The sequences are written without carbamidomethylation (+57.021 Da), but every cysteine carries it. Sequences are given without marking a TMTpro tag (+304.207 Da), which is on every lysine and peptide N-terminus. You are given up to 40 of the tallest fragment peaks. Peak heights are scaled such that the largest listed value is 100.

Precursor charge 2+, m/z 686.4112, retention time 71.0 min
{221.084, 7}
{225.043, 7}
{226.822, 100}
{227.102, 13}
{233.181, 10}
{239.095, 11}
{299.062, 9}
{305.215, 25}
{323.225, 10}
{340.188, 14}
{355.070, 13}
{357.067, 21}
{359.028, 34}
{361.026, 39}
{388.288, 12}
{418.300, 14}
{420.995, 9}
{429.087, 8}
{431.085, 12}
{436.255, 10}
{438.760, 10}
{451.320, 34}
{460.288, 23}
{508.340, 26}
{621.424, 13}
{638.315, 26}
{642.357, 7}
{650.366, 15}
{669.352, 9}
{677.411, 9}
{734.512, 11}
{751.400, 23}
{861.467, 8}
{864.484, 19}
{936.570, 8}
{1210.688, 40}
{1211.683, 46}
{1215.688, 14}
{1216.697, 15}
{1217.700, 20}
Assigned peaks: 451.320 y1; 508.340 y2; 638.315 b3; 305.215 whole tag; 751.400 b4; 864.484 b5; 621.424 y3; 734.512 y4; 436.255 b1; 677.411 p-H2O++; 936.570 y6
Interpretation: MSDLLGK (confident, 98%)
Chemical formula: C48[13C]14H108N10[15N]4O17S
Intensity explained: 27%
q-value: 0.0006
Taxon: Bdellovibrio bacteriovorus
Order not fixed by the main ion series: S2-D3

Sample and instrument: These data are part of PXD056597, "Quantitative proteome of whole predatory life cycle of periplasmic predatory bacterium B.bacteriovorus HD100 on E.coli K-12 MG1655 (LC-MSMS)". Sample organism: Bdellovibrio bacteriovorus HD100. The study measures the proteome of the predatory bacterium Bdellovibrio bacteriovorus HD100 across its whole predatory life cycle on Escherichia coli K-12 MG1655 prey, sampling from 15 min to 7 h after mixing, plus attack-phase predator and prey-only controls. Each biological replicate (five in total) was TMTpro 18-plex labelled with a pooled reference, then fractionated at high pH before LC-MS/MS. Sample details: strain: HD100 and K-12 MG1655; material: cell pellet; genotype: wild type; medium: Ca/HEPES buffer. The enzyme used for digestion was trypsin. Spectra from Orbitrap Fusion Lumos.